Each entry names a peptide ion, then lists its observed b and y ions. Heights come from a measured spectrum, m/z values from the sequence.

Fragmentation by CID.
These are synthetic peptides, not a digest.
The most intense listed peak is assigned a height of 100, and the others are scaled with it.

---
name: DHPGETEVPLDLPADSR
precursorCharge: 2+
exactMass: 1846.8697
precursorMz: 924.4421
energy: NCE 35
mzs: [262.151, 350.146, 377.178, 407.167, 433.188, 448.215, 492.261, 536.210, 538.256, 545.268, 637.258, 652.312, 658.352, 700.838, 721.362, 736.357, 766.300, 773.379, 798.399, 837.386, 865.369, 886.463, 962.421, 983.516, 1075.505, 1082.584, 1190.532, 1211.627, 1303.616, 1312.674, 1400.669, 1441.717, 1471.706, 1498.738, 1586.733, 1595.791, 1673.765]
intensities: [5, 1, 1, 1, 1, 1, 1, 5, 1, 19, 3, 1, 53, 1, 1, 1, 11, 4, 76, 5, 49, 2, 1, 100, 3, 17, 28, 7, 11, 11, 1, 2, 1, 3, 12, 23, 1]
annotation: ["y2", "b3", "y3", "b4", "b8²⁺", "y4", "y9²⁺", "b5", "b10²⁺", "y5", "b6", "b12²⁺", "y6", "b13²⁺", "y13²⁺", "b14²⁺", "b7", "y7", "y15²⁺", "b16²⁺", "b8", "y8", "b9", "y9", "b10", "y10", "b11", "y11", "b12", "y12", "b13", "y13", "b14", "y14", "b15", "y15", "b16"]

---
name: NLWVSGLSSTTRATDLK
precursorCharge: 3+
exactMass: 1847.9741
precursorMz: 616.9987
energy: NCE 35
mzs: [188.116, 228.134, 260.197, 274.158, 352.208, 375.224, 414.214, 453.256, 476.271, 513.282, 540.288, 547.309, 596.830, 600.314, 625.341, 651.844, 657.336, 668.857, 687.362, 703.410, 718.391, 737.886, 770.420, 795.400, 804.457, 811.431, 851.942, 857.452, 992.537, 1045.531, 1079.569, 1146.579]
intensities: [1, 7, 6, 5, 1, 3, 14, 2, 3, 8, 6, 6, 8, 12, 5, 2, 2, 20, 5, 3, 52, 3, 3, 17, 12, 100, 4, 2, 3, 1, 1, 1]
annotation: ["y3²⁺", "b2", "y2", "y5²⁺", "y6²⁺", "y3", "b3", "y8²⁺", "y4", "b4", "y10²⁺", "y5", "y11²⁺", "b5", "y12²⁺", "b12²⁺", "b6", "y13²⁺", "b13²⁺", "y6", "y14²⁺", "b14²⁺", "b7", "b15²⁺", "y7", "y15²⁺", "b16²⁺", "b8", "y9", "b10", "y10", "b11"]

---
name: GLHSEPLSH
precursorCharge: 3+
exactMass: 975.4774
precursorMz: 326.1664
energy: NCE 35
mzs: [122.058, 156.077, 171.113, 198.106, 227.126, 243.109, 262.627, 308.172, 311.153, 335.164, 356.193, 367.695, 395.204, 403.693, 411.211, 453.246, 460.235, 524.246, 582.288, 621.299, 734.383]
intensities: [1, 21, 5, 1, 100, 17, 43, 28, 32, 1, 21, 18, 4, 7, 3, 52, 1, 36, 1, 1, 1]
annotation: ["y2²⁺", "y1", "b2", "b4²⁺", "y4²⁺", "y2", "b5²⁺", "b3", "b6²⁺", "y6²⁺", "y3", "b7²⁺", "b4", "y7²⁺", "b8²⁺", "y4", "y8²⁺", "b5", "y5", "b6", "b7"]

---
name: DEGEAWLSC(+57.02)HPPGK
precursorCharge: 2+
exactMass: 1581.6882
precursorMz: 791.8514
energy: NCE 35
mzs: [245.077, 301.187, 302.098, 398.240, 431.141, 448.226, 502.178, 535.299, 541.266, 576.785, 593.235, 641.306, 641.761, 669.817, 688.257, 690.288, 695.329, 718.799, 734.338, 782.361, 801.341, 888.373, 895.445, 1048.404, 1081.525, 1152.562, 1185.463, 1281.604, 1282.516, 1338.626, 1379.568, 1436.590]
intensities: [3, 13, 3, 78, 4, 2, 8, 10, 7, 18, 1, 4, 4, 46, 17, 4, 15, 12, 58, 100, 6, 5, 72, 5, 47, 22, 82, 1, 6, 2, 1, 3]
annotation: ["b2", "y3", "b3", "y4", "b4", "y8²⁺", "b5", "y5", "y9²⁺", "y10²⁺", "b10²⁺", "y11²⁺", "b11²⁺", "y12²⁺", "b6", "b12²⁺", "y6", "b13²⁺", "y13²⁺", "y7", "b7", "b8", "y8", "b9", "y9", "y10", "b10", "y11", "b11", "y12", "b12", "b13"]

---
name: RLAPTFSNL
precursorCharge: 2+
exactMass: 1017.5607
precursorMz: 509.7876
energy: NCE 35
mzs: [219.645, 246.145, 270.169, 270.192, 333.177, 341.230, 343.703, 387.219, 438.282, 444.240, 480.245, 539.330, 581.293, 678.346, 686.398, 749.383, 773.430, 887.473]
intensities: [1, 20, 13, 13, 21, 100, 10, 18, 2, 90, 12, 24, 1, 70, 63, 6, 42, 41]
annotation: ["b4²⁺", "y2", "b5²⁺", "b2", "y3", "b3", "b6²⁺", "b7²⁺", "b4", "b8²⁺", "y4", "b5", "y5", "y6", "b6", "y7", "b7", "b8"]

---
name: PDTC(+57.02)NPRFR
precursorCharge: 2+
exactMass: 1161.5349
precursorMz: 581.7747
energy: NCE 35
mzs: [175.119, 213.087, 288.174, 314.135, 322.187, 345.196, 421.185, 425.211, 474.165, 475.735, 478.288, 494.719, 533.248, 575.341, 588.208, 685.261, 689.384, 841.362, 849.415, 950.463, 988.431, 1065.489]
intensities: [1, 1, 1, 1, 2, 1, 1, 1, 1, 100, 1, 1, 3, 2, 1, 1, 1, 1, 1, 1, 2, 1]
annotation: ["y1", "b2", "y4²⁺", "b3", "y2", "y5²⁺", "b7²⁺", "y6²⁺", "b4", "y7²⁺", "y3", "b8²⁺", "y8²⁺", "y4", "b5", "b6", "y5", "b7", "y6", "y7", "b8", "y8"]

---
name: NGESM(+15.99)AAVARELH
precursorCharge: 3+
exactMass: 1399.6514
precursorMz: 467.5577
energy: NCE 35
mzs: [156.077, 172.072, 269.161, 277.656, 301.114, 313.174, 362.709, 388.146, 398.203, 398.227, 433.746, 502.235, 507.263, 535.182, 550.779, 554.305, 566.756, 606.219, 615.301, 623.298, 625.342, 643.812, 677.256, 724.410, 795.447, 866.484, 1100.552, 1132.505]
intensities: [9, 7, 10, 1, 18, 8, 34, 2, 20, 20, 34, 3, 20, 1, 100, 1, 17, 11, 27, 11, 3, 40, 1, 1, 1, 1, 1, 1]
annotation: ["y1", "b2", "y2", "y4²⁺", "b3", "y5²⁺", "y6²⁺", "b4", "y3", "y7²⁺", "y8²⁺", "b10²⁺", "y9²⁺", "b5", "y10²⁺", "y4", "b11²⁺", "b6", "y11²⁺", "b12²⁺", "y5", "y12²⁺", "b7", "y6", "y7", "y8", "y10", "b11"]

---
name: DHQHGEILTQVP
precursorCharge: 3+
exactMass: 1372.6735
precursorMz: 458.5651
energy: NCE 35
mzs: [191.079, 215.139, 253.093, 288.120, 343.198, 352.641, 381.152, 409.183, 444.245, 465.725, 497.272, 516.249, 518.211, 557.329, 561.301, 575.232, 580.278, 629.812, 629.831, 670.413, 704.275, 799.456, 817.359, 856.477, 930.443, 993.536, 1031.490, 1159.549]
intensities: [1, 2, 1, 1, 2, 1, 2, 1, 2, 1, 1, 1, 1, 1, 1, 1, 16, 100, 100, 1, 1, 1, 1, 1, 1, 1, 1, 1]
annotation: ["b3²⁺", "y2", "b2", "b5²⁺", "y3", "b6²⁺", "b3", "b7²⁺", "y4", "b8²⁺", "y9²⁺", "b9²⁺", "b4", "y5", "y10²⁺", "b5", "b10²⁺", "b11²⁺", "y11²⁺", "y6", "b6", "y7", "b7", "y8", "b8", "y9", "b9", "b10"]

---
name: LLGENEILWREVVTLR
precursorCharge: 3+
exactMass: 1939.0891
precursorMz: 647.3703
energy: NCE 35
mzs: [195.129, 227.175, 284.197, 288.203, 294.197, 389.251, 413.239, 436.769, 488.319, 527.282, 529.809, 586.351, 587.388, 612.840, 642.893, 656.325, 677.362, 707.414, 716.430, 726.896, 769.409, 776.430, 828.957, 857.468, 872.531, 882.493, 883.496, 1058.611, 1068.572, 1171.695, 1224.674, 1353.716, 1452.785, 1652.901]
intensities: [1, 10, 1, 1, 1, 1, 2, 8, 7, 1, 7, 15, 5, 3, 1, 1, 1, 7, 4, 4, 2, 1, 10, 100, 1, 2, 1, 1, 1, 1, 1, 1, 1, 1]
annotation: ["y3²⁺", "b2", "b3", "y2", "y5²⁺", "y3", "b4", "y7²⁺", "y4", "b5", "y8²⁺", "y9²⁺", "y5", "b10²⁺", "y10²⁺", "b6", "b11²⁺", "y11²⁺", "y6", "b12²⁺", "b7", "b13²⁺", "y13²⁺", "y14²⁺", "y7", "b8", "b15²⁺", "y8", "b9", "y9", "b10", "b11", "b12", "b14"]

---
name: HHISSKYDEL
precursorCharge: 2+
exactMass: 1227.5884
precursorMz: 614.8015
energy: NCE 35
mzs: [261.145, 275.125, 334.169, 376.171, 388.209, 427.219, 475.241, 477.743, 484.733, 539.235, 546.272, 549.254, 562.273, 667.330, 690.368, 754.362, 841.394, 853.432, 954.478, 968.458, 1091.537]
intensities: [3, 53, 1, 2, 14, 5, 15, 1, 22, 9, 100, 64, 6, 4, 8, 5, 24, 2, 82, 7, 8]
annotation: ["y2", "b2", "y5²⁺", "y3", "b3", "b7²⁺", "b4", "y8²⁺", "b8²⁺", "y4", "y9²⁺", "b9²⁺", "b5", "y5", "b6", "y6", "y7", "b7", "y8", "b8", "y9"]

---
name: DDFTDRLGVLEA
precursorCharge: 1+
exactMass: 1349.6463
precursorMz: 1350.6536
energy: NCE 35
mzs: [378.130, 431.250, 479.177, 488.271, 594.204, 601.356, 750.305, 757.457, 863.389, 872.484, 920.411, 973.531, 1019.479, 1120.600, 1132.563, 1235.627, 1261.606]
intensities: [1, 1, 1, 1, 1, 1, 3, 42, 1, 2, 1, 1, 2, 100, 3, 54, 20]
annotation: ["b3", "y4", "b4", "y5", "b5", "y6", "b6", "y7", "b7", "y8", "b8", "y9", "b9", "y10", "b10", "y11", "b11"]